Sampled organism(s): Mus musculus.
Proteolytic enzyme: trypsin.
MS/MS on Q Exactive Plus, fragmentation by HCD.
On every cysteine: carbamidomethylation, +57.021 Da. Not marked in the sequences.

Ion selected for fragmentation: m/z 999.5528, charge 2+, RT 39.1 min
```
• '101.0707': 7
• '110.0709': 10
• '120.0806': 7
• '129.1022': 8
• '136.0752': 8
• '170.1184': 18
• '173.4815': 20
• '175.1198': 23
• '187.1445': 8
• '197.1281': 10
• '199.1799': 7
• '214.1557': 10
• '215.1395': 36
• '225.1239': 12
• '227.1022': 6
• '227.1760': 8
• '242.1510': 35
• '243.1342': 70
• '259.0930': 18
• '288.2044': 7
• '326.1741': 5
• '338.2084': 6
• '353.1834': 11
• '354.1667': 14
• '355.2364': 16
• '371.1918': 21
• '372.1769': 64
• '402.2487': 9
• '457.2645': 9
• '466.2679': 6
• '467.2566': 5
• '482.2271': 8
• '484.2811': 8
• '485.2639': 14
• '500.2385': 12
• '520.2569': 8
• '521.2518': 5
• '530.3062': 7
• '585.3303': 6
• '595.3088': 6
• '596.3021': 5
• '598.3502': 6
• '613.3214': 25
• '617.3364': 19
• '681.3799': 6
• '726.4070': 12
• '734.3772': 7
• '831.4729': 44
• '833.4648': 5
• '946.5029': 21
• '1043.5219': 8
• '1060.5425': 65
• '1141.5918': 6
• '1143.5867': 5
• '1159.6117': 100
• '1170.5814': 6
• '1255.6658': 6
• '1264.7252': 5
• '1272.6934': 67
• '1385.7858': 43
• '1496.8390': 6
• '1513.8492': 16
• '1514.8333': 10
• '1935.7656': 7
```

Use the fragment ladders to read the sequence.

The precursor is at m/z 999.5528, its charge is 2+, and its neutral mass is 1997.091 Da.

The y ions, taken from the C-terminus, build up from water plus a proton (19.018):
y1 175.1198: +156.1020 = R
y2 288.2044: +113.0846 = L/I
y3 402.2487: +114.0443 = N
y4 530.3062: +128.0575 = Q
y5 617.3364: +87.0302 = S
y 831.4729: +214.1365 = a gap that may be L/I + T (this step gives no order)
y 946.5029: +115.0300 = D
y 1060.5425: +114.0396 = N
y 1159.6117: +99.0692 = V
y 1272.6934: +113.0817 = L/I
y 1385.7858: +113.0924 = L/I
y 1513.8492: +128.0634 = Q
Step from the final y ion to the whole peptide (MH+): 484.25 = a gap, left open

b series, reading in from the N-terminus, initial value a proton (1.007):
b2 243.1342: +242.1269 = a gap that may be E + L/I, or K + N (this step gives no order)
b3 372.1769: +129.0427 = E
b4 485.2639: +113.0870 = L/I
b5 613.3214: +128.0575 = Q
b6 726.4070: +113.0856 = L/I

Together the steps give [242.1269]ELQLLVND[214.1365]SQNLR, with each open stretch written as its mass. L is written for L/I.

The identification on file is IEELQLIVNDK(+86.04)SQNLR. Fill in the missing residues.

242.1269 = IE (calculated 242.127)
214.1365 = K(+86.04) (calculated 214.132)
Peptide mass: 1997.079 Da (calculated).

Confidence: 0.90
Assignments:
- immonium Q, 101.0707
- y1, 175.1198
- int(LI-CO), 199.1799
- int(LQ-CO), 214.1557
- a2, 215.1395
- b2-H2O, 225.1239
- int(LI), 227.1760
- int(LQ), 242.1510
- b2, 243.1342
- int(EE), 259.0930
- y2, 288.2044
- int(ELQ-H2O), 353.1834
- b3-H2O, 354.1667
- int(LQL), 355.2364
- int(ELQ), 371.1918
- b3, 372.1769
- y3, 402.2487
- a4, 457.2645
- b4-H2O, 467.2566
- int(ELQL), 484.2811
- b4, 485.2639
- int(EELQ), 500.2385
- y4, 530.3062
- a5, 585.3303
- b5-H2O, 595.3088
- b5-NH3, 596.3021
- b5, 613.3214
- y5, 617.3364
- b6, 726.4070
- y6, 831.4729
- y7, 946.5029
- y8-NH3, 1043.5219
- y8, 1060.5425
- y9-H2O, 1141.5918
- y9, 1159.6117
- y10-NH3, 1255.6658
- y10, 1272.6934
- y11, 1385.7858
- y12, 1513.8492